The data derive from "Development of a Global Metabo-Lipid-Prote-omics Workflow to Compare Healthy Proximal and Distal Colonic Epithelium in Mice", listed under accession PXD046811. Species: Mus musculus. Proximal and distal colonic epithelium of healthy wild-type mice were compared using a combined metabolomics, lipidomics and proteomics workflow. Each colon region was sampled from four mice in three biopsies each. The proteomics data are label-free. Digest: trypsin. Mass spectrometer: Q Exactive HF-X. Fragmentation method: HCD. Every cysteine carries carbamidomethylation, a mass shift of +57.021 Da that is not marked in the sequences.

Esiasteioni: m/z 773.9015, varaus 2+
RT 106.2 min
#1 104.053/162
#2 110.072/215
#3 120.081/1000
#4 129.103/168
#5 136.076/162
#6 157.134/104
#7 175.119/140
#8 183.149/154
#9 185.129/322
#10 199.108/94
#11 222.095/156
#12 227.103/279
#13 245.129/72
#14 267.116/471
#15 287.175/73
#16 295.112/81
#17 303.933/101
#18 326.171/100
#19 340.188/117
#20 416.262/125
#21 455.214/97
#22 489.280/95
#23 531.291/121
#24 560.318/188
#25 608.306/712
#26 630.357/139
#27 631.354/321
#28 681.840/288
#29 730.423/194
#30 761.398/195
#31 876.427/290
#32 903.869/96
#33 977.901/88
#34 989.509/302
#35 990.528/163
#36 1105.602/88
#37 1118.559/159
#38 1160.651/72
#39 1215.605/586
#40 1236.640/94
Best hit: LAFPELDMVDLQR
Conf.: firm
Molecular formula: C69H111N17O21S; Mass error: +1.5 ppm; Backbone bonds with an ion: 10 of 12; Protein: Haloacid dehalogenase-like hydrolase domain-containing 5 (Hdhd5, Q91WM2); Residues: 162-174; Organism: Mus musculus; Neutral mass: 1545.788 Da
What each peak is: y1 175.119; y3 416.262; y4 531.291; y5 630.357; y6 761.398; y7 876.427; y8 989.509; y9 1118.559; y10 1215.605; y10(2+) 608.306; y11(2+) 681.840; b2 185.129; a2 157.134; internal PE-28 199.108; internal PE 227.103; internal FP 245.129; internal PEL 340.188; internal PELD 455.214; immonium M 104.053; immonium F 120.081
Probable second peptide in the scan: MYPIDFEKDDDSNFHMDFIVAASNLR, 4+, precursor 773.35. Ions: b2 295.112; y4 489.280; y5 560.318; y6 631.354; y7 730.423; y10 1105.602; y11 1236.640